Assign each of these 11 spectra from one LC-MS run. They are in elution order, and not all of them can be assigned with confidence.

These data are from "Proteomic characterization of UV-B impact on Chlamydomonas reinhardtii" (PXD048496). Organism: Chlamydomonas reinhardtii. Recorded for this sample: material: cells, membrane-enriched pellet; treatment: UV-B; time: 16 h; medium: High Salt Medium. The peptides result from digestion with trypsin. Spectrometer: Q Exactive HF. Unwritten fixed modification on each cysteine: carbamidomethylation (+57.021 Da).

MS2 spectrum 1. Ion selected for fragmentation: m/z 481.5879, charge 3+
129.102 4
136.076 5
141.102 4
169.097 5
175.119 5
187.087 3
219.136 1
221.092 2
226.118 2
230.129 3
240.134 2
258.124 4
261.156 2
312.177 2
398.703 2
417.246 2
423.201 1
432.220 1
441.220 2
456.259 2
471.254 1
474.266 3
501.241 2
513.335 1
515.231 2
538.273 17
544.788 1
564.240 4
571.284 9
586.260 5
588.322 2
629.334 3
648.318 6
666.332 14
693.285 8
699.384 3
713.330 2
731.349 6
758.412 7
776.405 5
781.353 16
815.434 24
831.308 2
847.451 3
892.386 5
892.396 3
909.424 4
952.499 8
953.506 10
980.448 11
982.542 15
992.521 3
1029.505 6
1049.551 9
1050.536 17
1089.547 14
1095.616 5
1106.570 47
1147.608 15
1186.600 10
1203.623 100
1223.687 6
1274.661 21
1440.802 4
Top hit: APAPGGGAAGYRLER, 99%
Modifications: none
Backbone bonds with an ion: 7 of 14
Peak identities: 136.08 = imm. Y | 141.10 = a2 | 169.10 = b2 | 175.12 = y1 | 221.09 = internal-GY | 226.12 = internal-APG | 240.13 = b3 | 417.25 = y3 | 544.79 = y11-H2O^2+ | 776.41 = y6-NH3 | 992.52 = y9 | 1049.55 = y10 | 1089.55 = y11-NH3 | 1106.57 = y11 | 1186.60 = y12-NH3 | 1203.62 = y12 | 1274.66 = y13
Apparently also in the isolation window: AWMAAQDQPHER/3 at m/z 480.55, with 258.12 = b2 | 441.22 = y3 | 538.27 = y4 | 666.33 = y5 | 781.35 = y6 | 980.45 = y8

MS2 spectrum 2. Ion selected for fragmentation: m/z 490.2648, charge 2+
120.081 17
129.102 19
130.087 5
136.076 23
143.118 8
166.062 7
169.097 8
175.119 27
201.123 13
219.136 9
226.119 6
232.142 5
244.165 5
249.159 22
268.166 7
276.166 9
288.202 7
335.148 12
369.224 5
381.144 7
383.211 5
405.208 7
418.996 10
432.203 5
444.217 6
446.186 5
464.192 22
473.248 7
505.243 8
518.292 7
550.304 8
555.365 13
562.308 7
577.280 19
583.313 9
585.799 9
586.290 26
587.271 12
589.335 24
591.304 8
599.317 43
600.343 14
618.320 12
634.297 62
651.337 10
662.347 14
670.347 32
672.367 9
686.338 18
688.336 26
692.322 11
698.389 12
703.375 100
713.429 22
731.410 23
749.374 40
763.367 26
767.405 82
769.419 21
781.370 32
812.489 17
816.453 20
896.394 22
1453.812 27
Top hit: YLNAIETR, 99%
Modifications: none
Backbone bonds with an ion: 7 of 7
Peak identities: 136.08 = imm. Y | 175.12 = y1 | 249.16 = a2 | 276.17 = y2 | 405.21 = y3 | 518.29 = y4 | 589.34 = y5 | 703.38 = y6 | 816.45 = y7

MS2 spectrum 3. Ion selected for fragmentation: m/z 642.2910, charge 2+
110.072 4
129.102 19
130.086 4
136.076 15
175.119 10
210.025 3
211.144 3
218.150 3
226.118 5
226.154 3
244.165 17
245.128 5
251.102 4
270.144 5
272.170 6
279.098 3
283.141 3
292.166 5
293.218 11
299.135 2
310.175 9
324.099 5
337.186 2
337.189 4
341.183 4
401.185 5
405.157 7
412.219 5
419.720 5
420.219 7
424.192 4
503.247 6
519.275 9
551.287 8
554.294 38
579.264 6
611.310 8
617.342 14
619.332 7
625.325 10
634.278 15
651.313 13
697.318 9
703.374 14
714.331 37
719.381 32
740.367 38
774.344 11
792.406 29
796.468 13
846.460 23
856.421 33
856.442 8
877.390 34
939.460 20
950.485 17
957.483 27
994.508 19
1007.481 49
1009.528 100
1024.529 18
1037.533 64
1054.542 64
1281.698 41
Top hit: YDKYCPFYK, 90%
Modifications: only the fixed ones
Backbone bonds with an ion: 5 of 8
Peak identities: 129.10 = y1-H2O | 130.09 = y1-NH3 | 136.08 = imm. Y | 251.10 = a2 | 279.10 = b2 | 292.17 = y2-H2O | 310.18 = y2 | 503.25 = y7^2+ | 554.29 = y4 | 714.33 = y5 | 877.39 = y6

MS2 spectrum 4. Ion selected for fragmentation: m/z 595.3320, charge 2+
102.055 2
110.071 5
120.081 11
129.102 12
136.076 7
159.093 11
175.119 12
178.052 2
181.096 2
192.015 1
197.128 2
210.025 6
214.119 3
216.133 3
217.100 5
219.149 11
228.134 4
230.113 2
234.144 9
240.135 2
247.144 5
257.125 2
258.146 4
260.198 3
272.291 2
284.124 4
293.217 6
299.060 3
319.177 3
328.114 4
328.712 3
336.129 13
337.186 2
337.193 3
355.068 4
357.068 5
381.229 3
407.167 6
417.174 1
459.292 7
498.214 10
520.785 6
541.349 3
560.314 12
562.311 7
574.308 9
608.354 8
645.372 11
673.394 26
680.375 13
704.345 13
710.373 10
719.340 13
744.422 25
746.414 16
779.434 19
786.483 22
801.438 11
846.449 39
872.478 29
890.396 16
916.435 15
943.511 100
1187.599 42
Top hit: VFAGAVADGGVVK, 90%
Modifications: none
Backbone bonds with an ion: 5 of 12
Peak identities: 120.08 = imm. F | 129.10 = y1-H2O | 214.12 = internal-GGV | 219.15 = a2 | 228.13 = internal-GAV | 247.14 = b2 | 459.29 = y5 | 574.31 = y6 | 744.42 = y8 | 872.48 = y10 | 943.51 = y11

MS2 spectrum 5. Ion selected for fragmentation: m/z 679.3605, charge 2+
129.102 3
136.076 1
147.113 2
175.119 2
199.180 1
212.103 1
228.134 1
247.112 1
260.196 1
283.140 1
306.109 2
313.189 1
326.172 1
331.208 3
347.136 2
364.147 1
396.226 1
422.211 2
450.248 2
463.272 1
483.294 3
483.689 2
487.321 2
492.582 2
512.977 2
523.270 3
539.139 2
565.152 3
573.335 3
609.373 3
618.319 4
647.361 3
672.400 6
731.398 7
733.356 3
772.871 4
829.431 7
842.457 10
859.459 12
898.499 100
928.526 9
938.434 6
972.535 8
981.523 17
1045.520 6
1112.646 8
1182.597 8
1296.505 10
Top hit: LAGAM(ox)PEVLEGVR, 99%
Modifications: oxidation on M5
Backbone bonds with an ion: 6 of 12
Peak identities: 175.12 = y1 | 313.19 = b4 | 326.17 = internal-PEV | 331.21 = y3 | 347.14 = internal-AGAM(ox) | 396.23 = b5-CH4SO | 523.27 = y9^2+ | 573.34 = y5 | 647.36 = precursor-CH4SO^2+ | 672.40 = y6 | 898.50 = y8 | 1045.52 = y9

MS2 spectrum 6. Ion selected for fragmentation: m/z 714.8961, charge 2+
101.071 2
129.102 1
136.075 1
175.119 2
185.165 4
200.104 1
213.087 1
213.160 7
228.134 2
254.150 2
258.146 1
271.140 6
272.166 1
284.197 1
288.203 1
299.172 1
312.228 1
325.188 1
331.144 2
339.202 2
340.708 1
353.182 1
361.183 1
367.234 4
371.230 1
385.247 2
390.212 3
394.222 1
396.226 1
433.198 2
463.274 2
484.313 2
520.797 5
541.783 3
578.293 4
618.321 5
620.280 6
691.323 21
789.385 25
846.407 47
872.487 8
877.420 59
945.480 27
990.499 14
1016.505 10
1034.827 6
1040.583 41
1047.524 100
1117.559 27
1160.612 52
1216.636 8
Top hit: VLVTAVGPNSTWGK, 99%
Modifications: none
Backbone bonds with an ion: 8 of 13
Peak identities: 129.10 = y1-H2O | 185.17 = a2 | 213.16 = b2 | 228.13 = internal-AVG | 254.15 = internal-VGP | 312.23 = b3 | 325.19 = internal-AVGP | 371.23 = internal-VTAV | 385.25 = internal-LVTA | 390.21 = y3 | 484.31 = b5 | 578.29 = y5 | 789.39 = y7 | 846.41 = y8 | 945.48 = y9 | 1016.51 = y10 | 1117.56 = y11 | 1216.64 = y12
Apparently also in the isolation window: AAQLGLSVACVEGR/2 at m/z 715.87, with 175.12 = y1 | 271.14 = b3 | 361.18 = y3 | 620.28 = y5 | 691.32 = y6 | 877.42 = y8 | 990.50 = y9 | 1047.52 = y10 | 1160.61 = y11

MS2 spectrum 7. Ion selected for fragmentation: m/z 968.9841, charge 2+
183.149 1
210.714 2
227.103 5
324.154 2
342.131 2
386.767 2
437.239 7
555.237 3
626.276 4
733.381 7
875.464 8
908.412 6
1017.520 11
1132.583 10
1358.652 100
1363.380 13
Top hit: AAPEPIPEDAAAASAAAAASGK, 60% or other, 40%
Peak identities: 227.10 = internal-PE | 324.15 = internal-PEP | 342.13 = internal-PED | 437.24 = internal-PEPI | 555.24 = internal-PEDAAA | 733.38 = y9 | 875.46 = y11 | 1017.52 = y13 | 1358.65 = y16

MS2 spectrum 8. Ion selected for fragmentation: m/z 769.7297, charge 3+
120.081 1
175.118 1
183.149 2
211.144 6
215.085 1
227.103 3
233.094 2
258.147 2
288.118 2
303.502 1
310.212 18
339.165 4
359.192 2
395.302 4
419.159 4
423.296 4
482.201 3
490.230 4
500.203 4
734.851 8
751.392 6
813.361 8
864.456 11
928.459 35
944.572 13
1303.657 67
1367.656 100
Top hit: MTEGVPLVIPEVNPEAM(ox)SHIK, 60% or other, 40%
Peak identities: 183.15 = internal-PL-CO | 211.14 = internal-PL | 215.09 = b2-H2O | 227.10 = internal-PE | 233.09 = b2 | 288.12 = internal-TEG | 310.21 = internal-VPL | 419.16 = b4 | 423.30 = internal-PLVI | 864.46 = y8-CH4SO | 928.46 = y8 | 1303.66 = y12-CH4SO | 1367.66 = y12

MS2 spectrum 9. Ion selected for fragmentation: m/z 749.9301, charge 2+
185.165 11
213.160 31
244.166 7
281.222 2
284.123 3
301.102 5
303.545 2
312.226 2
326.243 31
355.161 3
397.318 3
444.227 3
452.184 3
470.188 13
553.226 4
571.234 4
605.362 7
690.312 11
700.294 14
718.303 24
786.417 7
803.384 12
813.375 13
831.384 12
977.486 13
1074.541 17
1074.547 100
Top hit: LVLVPADADTFLPK, 90%
Modifications: none
Backbone bonds with an ion: 6 of 13
Peak identities: 185.17 = a2 | 213.16 = b2 | 244.17 = y2 | 284.12 = internal-PAD | 312.23 = internal-VLV | 326.24 = b3 | 355.16 = internal-PADA | 470.19 = internal-PADAD | 571.23 = internal-PADADT | 605.36 = y5 | 977.49 = y9 | 1074.55 = y10

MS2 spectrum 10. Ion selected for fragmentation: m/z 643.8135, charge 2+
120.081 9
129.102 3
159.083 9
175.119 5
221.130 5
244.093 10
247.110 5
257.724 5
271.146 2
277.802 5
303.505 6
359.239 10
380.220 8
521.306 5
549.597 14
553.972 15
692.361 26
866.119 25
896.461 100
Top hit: DAGFGFAFDAIR, 90%
Modifications: none
Backbone bonds with an ion: 5 of 11
Peak identities: 120.08 = imm. F | 175.12 = y1 | 244.09 = b3 | 359.24 = y3 | 692.36 = y6 | 896.46 = y8

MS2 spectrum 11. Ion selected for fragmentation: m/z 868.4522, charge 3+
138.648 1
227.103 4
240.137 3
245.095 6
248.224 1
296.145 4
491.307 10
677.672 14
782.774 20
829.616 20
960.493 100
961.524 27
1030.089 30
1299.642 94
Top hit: KGDAVTIYLPM(ox)VPELPAAMLACAR, 60% or other, 40%
Peak identities: 227.10 = internal-PE | 245.10 = internal-PM(ox) | 960.49 = y9 | 961.52 = b9 | 1299.64 = y12